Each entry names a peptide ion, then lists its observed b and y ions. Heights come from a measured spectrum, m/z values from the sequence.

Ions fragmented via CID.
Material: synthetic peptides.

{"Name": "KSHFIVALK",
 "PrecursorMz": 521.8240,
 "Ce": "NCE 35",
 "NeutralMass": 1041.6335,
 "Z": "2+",
 "peaks": {"147.1128": [3, "y1"], "216.1343": [18, "b2"], "260.1969": [18, "y2"], "272.1969": [6, "y5 2+"], "307.1765": [1, "b5 2+"], "331.2340": [17, "y3"], "353.1932": [12, "b3"], "356.7107": [9, "b6 2+"], "392.2292": [13, "b7 2+"], "414.2605": [100, "y7 2+"], "430.3024": [19, "y4"], "448.7713": [34, "b8 2+"], "457.7766": [98, "y8 2+"], "500.2616": [61, "b4"], "543.3865": [22, "y5"], "613.3456": [13, "b5"], "690.4549": [61, "y6"], "712.4141": [21, "b6"], "783.4512": [22, "b7"], "827.5138": [63, "y7"], "896.5353": [71, "b8"], "914.5458": [89, "y8"]}}

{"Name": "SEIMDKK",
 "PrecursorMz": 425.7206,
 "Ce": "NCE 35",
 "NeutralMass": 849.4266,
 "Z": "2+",
 "peaks": {"147.1128": [14, "y1"], "217.0819": [61, "b2"], "261.1412": [3, "y4 2+"], "275.2078": [90, "y2"], "317.6833": [14, "y5 2+"], "330.1660": [25, "b3"], "382.2046": [10, "y6 2+"], "390.2347": [15, "y3"], "461.2065": [8, "b4"], "521.2752": [46, "y4"], "576.2334": [63, "b5"], "634.3593": [100, "y5"], "704.3284": [10, "b6"], "763.4019": [1, "y6"]}}

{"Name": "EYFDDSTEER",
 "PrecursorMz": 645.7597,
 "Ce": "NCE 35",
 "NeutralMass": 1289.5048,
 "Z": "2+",
 "peaks": {"293.1132": [9, "b2"], "304.1616": [20, "y2"], "311.1456": [1, "y5 2+"], "426.1725": [4, "y7 2+"], "433.2041": [23, "y3"], "440.1816": [4, "b3"], "499.7067": [51, "y8 2+"], "534.2518": [28, "y4"], "555.2086": [7, "b4"], "581.2384": [100, "y9 2+"], "621.2839": [66, "y5"], "670.2355": [11, "b5"], "736.3108": [45, "y6"], "757.2675": [5, "b6"], "851.3377": [50, "y7"], "858.3152": [5, "b7"], "987.3578": [7, "b8"], "998.4061": [41, "y8"], "1116.4004": [2, "b9"], "1161.4695": [2, "y9"]}}

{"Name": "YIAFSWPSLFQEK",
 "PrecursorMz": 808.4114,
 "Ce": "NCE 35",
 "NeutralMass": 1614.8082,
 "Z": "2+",
 "peaks": {"276.1554": [1, "y2"], "277.1547": [7, "b2"], "348.1918": [9, "b3"], "376.2029": [1, "y6 2+"], "404.2140": [3, "y3"], "495.2602": [4, "b4"], "517.7689": [1, "y8 2+"], "551.2824": [8, "y4"], "561.2849": [1, "y9 2+"], "582.2922": [6, "b5"], "634.8192": [2, "y10 2+"], "664.3665": [2, "y5"], "670.3377": [9, "y11 2+"], "726.8797": [1, "y12 2+"], "751.3985": [9, "y6"], "768.3715": [26, "b6"], "848.4512": [100, "y7"], "865.4243": [1, "b7"], "952.4564": [1, "b8"], "1034.5305": [33, "y8"], "1065.5404": [3, "b9"], "1121.5626": [35, "y9"], "1212.6088": [2, "b10"], "1268.6310": [16, "y10"], "1339.6681": [17, "y11"], "1340.6674": [13, "b11"], "1452.7522": [1, "y12"], "1469.7100": [1, "b12"]}}

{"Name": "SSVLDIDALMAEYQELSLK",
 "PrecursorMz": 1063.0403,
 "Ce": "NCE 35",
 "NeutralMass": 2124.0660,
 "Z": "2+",
 "peaks": {"347.2289": [14, "y3"], "387.2238": [1, "b4"], "460.3130": [8, "y4"], "502.2508": [4, "b5"], "540.7822": [1, "y9 2+"], "589.3555": [12, "y5"], "606.3025": [1, "y10 2+"], "615.3348": [6, "b6"], "662.8445": [1, "y11 2+"], "698.3630": [1, "y12 2+"], "717.4141": [16, "y6"], "730.3618": [6, "b7"], "755.8765": [1, "y13 2+"], "801.3989": [13, "b8"], "869.9320": [2, "y15 2+"], "880.4775": [42, "y7"], "914.4829": [24, "b9"], "926.4741": [2, "y16 2+"], "976.0082": [1, "y17 2+"], "1009.5201": [60, "y8"], "1019.5243": [1, "y18 2+"], "1045.5234": [18, "b10"], "1080.5571": [100, "y9"], "1116.5605": [14, "b11"], "1211.5977": [92, "y10"], "1245.6031": [13, "b12"], "1324.6818": [31, "y11"], "1395.7189": [16, "y12"], "1408.6665": [7, "b13"], "1510.7457": [29, "y13"], "1536.7251": [7, "b14"], "1623.8298": [6, "y14"], "1665.7676": [7, "b15"], "1738.8568": [5, "y15"], "1778.8517": [15, "b16"], "1851.9408": [1, "y16"], "1865.8837": [4, "b17"], "1951.0093": [1, "y17"], "1978.9678": [2, "b18"]}}

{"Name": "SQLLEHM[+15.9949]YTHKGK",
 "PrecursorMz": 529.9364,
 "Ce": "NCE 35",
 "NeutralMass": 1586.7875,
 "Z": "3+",
 "peaks": {"204.1343": [1, "y2"], "216.0979": [12, "b2"], "235.1477": [1, "y4 2+"], "285.6715": [1, "y5 2+"], "329.1819": [4, "b3"], "332.2292": [1, "y3"], "354.6874": [1, "b6 2+"], "367.2032": [1, "y6 2+"], "428.2051": [1, "b7 2+"], "440.7209": [1, "y7 2+"], "442.2660": [1, "b4"], "469.2881": [1, "y4"], "509.2504": [4, "y8 2+"], "509.7368": [3, "b8 2+"], "560.2606": [1, "b9 2+"], "570.3358": [1, "y5"], "571.3086": [1, "b5"], "573.7717": [8, "y9 2+"], "628.7900": [1, "b10 2+"], "630.3137": [17, "y10 2+"], "686.8557": [100, "y11 2+"], "692.8375": [2, "b11 2+"], "708.3675": [1, "b6"], "721.3483": [1, "b12 2+"], "733.3992": [1, "y6"], "750.8850": [1, "y12 2+"], "855.4029": [1, "b7"], "880.4346": [1, "y7"], "1017.4935": [1, "y8"], "1018.4662": [1, "b8"], "1119.5139": [1, "b9"], "1146.5360": [1, "y9"], "1256.5729": [1, "b10"]}}

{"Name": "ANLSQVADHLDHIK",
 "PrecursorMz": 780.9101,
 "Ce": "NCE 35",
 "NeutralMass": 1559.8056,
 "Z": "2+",
 "peaks": {"260.1969": [2, "y2"], "299.1714": [3, "b3"], "386.2034": [4, "b4"], "397.2558": [21, "y3"], "439.2299": [8, "y7 2+"], "512.2827": [14, "y4"], "514.2620": [4, "b5"], "524.2827": [3, "y9 2+"], "525.2723": [3, "b10 2+"], "588.3120": [5, "y10 2+"], "613.3304": [11, "b6"], "625.3668": [13, "y5"], "631.8280": [21, "y11 2+"], "651.3153": [72, "b12 2+"], "684.3675": [8, "b7"], "688.3701": [24, "y12 2+"], "707.8573": [58, "b13 2+"], "745.3915": [9, "y13 2+"], "762.4257": [100, "y6"], "799.3945": [11, "b8"], "877.4526": [27, "y7"], "936.4534": [11, "b9"], "948.4897": [67, "y8"], "1047.5582": [35, "y9"], "1049.5375": [19, "b10"], "1164.5643": [49, "b11"], "1175.6167": [10, "y10"], "1262.6488": [15, "y11"], "1301.6233": [16, "b12"], "1375.7328": [2, "y12"], "1414.7074": [8, "b13"]}}

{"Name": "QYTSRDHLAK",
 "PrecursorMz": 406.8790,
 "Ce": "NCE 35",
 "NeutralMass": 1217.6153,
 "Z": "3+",
 "peaks": {"147.1128": [27, "y1"], "166.1206": [1, "y3 2+"], "218.1499": [11, "y2"], "234.6501": [17, "y4 2+"], "292.1292": [13, "b2"], "292.1635": [13, "y5 2+"], "318.6586": [15, "b5 2+"], "331.2340": [20, "y3"], "370.2141": [15, "y6 2+"], "376.1721": [11, "b6 2+"], "393.1768": [8, "b3"], "413.7301": [24, "y7 2+"], "444.7016": [3, "b7 2+"], "464.2540": [100, "y8 2+"], "468.2929": [37, "y4"], "480.2089": [4, "b4"], "501.2436": [13, "b8 2+"], "536.7621": [67, "b9 2+"], "545.7856": [61, "y9 2+"], "583.3198": [4, "y5"], "636.3100": [1, "b5"], "751.3369": [1, "b6"]}}

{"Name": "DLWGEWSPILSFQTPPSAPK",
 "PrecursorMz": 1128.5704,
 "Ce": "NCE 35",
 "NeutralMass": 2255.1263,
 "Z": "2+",
 "peaks": {"315.2027": [1, "y3"], "402.2347": [1, "y4"], "415.1976": [3, "b3"], "472.2191": [3, "b4"], "499.2875": [2, "y5"], "530.2771": [1, "y10 2+"], "596.3402": [53, "y6"], "601.2617": [9, "b5"], "643.3611": [4, "y12 2+"], "691.8876": [1, "y13 2+"], "697.3879": [16, "y7"], "735.4036": [1, "y14 2+"], "787.3409": [15, "b6"], "825.4465": [10, "y8"], "828.4432": [5, "y15 2+"], "874.3730": [35, "b7"], "921.4753": [10, "y17 2+"], "971.4258": [4, "b8"], "972.5149": [28, "y9"], "1014.5149": [26, "y18 2+"], "1059.5470": [50, "y10"], "1071.0569": [16, "y19 2+"], "1084.5098": [29, "b9"], "1172.6310": [25, "y11"], "1197.5939": [26, "b10"], "1284.6259": [12, "b11"], "1285.7151": [9, "y12"], "1382.7678": [100, "y13"], "1431.6943": [5, "b12"], "1469.7998": [55, "y14"], "1559.7529": [11, "b13"], "1655.8792": [15, "y15"], "1660.8005": [36, "b14"], "1757.8534": [2, "b15"], "1784.9218": [2, "y16"], "1841.9432": [2, "y17"], "1941.9381": [3, "b17"]}}

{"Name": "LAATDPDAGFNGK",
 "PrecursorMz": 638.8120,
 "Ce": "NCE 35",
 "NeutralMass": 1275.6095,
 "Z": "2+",
 "peaks": {"185.1284": [3, "b2"], "204.1343": [1, "y2"], "256.1656": [8, "b3"], "318.1772": [4, "y3"], "357.2133": [8, "b4"], "403.1956": [4, "y8 2+"], "460.7090": [4, "y9 2+"], "465.2456": [2, "y4"], "472.2402": [42, "b5"], "511.2329": [1, "y10 2+"], "522.2671": [7, "y5"], "546.7515": [32, "y11 2+"], "569.2930": [1, "b6"], "582.2700": [3, "y12 2+"], "593.3042": [8, "y6"], "684.3199": [4, "b7"], "708.3311": [2, "y7"], "755.3570": [4, "b8"], "805.3839": [100, "y8"], "812.3785": [2, "b9"], "920.4108": [30, "y9"], "959.4469": [5, "b10"], "1021.4585": [21, "y10"], "1073.4899": [3, "b11"], "1092.4956": [18, "y11"], "1130.5112": [1, "b12"], "1163.5327": [1, "y12"]}}